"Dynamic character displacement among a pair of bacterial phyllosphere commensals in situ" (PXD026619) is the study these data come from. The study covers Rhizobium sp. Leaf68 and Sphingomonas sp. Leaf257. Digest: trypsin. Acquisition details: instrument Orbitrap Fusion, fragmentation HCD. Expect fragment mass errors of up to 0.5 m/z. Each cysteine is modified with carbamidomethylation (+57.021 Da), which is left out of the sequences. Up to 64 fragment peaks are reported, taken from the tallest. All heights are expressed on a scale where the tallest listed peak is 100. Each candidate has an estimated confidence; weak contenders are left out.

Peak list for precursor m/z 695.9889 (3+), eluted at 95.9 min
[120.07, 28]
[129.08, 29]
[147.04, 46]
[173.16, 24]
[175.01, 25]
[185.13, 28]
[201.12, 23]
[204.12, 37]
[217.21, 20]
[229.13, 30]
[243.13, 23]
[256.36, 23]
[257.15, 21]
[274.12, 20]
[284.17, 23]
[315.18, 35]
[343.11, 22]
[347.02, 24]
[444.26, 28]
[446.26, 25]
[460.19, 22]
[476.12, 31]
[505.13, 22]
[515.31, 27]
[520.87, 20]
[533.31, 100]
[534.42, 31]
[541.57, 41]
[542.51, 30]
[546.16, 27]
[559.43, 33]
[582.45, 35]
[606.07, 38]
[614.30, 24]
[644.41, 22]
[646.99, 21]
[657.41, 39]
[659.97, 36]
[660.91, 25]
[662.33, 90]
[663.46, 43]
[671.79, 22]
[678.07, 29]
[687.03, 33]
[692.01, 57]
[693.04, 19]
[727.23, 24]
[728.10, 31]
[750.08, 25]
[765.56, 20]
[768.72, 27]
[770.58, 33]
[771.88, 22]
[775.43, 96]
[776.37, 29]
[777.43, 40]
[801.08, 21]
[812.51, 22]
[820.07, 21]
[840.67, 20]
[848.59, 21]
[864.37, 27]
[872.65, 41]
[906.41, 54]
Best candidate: GAGAYICGEETAMIESLEGK - 0.70; or GAGAYICGEETAMLESLEGK - 0.25
I/L variants: identical fragment masses.
Measured neutral mass: 2084.945 Da
Fragment assignments under the best match: 147.04 -> y1; 204.12 -> y2; 446.26 -> y4; 662.33 -> y6; 775.43 -> y7; 906.41 -> y8; 229.13 -> a4; 515.31 -> y5-H2O or b6-H2O; 533.31 -> y5 or b6; 777.43 -> b15^2 or y14^2; 663.46 -> y6 13C; 776.37 -> y7 13C